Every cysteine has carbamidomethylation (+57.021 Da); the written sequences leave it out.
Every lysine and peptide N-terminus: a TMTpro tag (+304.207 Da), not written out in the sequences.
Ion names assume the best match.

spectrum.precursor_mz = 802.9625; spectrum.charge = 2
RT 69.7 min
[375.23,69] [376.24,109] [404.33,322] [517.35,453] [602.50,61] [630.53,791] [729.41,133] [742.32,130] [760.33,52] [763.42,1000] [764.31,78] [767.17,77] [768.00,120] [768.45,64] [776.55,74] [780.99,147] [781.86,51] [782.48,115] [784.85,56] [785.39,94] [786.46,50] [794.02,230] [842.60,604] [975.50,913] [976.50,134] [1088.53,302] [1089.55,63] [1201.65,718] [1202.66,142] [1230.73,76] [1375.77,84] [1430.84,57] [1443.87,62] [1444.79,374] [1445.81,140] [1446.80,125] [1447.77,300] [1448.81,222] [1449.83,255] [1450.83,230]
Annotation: 763.42 y7, 975.50 y9, 630.53 b3, 1201.65 y11, 842.60 b5, 517.35 b2, 404.33 b1, 1088.53 y10, 794.02 parent-H2O++, 1202.66 y11 iso1, 976.50 y9 iso1, 376.24 a1, 764.31 y7 iso1, 1230.73 b9, 375.23 y3, 1089.55 y10 iso1, 602.50 a3, 1430.84 b11
Matches:
- VLLPDGTTETVR - 0.99
Modified residues: only the fixed ones
Molecular formula: C64[13C]7H122N16[15N]2O23
Monoisotopic mass: 1603.9106 Da
Mass error: -0.1 ppm
Cleavages seen: 6 of 11
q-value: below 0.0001
Order not fixed by the main ion series: P4-D5, G6-E9, T10-V11

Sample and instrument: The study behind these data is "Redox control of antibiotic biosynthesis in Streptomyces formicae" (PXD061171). Material from Streptomyces formicae was analysed. Conditions of this sample: material: whole-cell biomass; medium: SFM agar; time: 5 days growth. Cleavage enzyme: trypsin. Note that the data were acquired on Orbitrap Eclipse with CID fragmentation. Expect fragment mass errors of up to 0.5 m/z.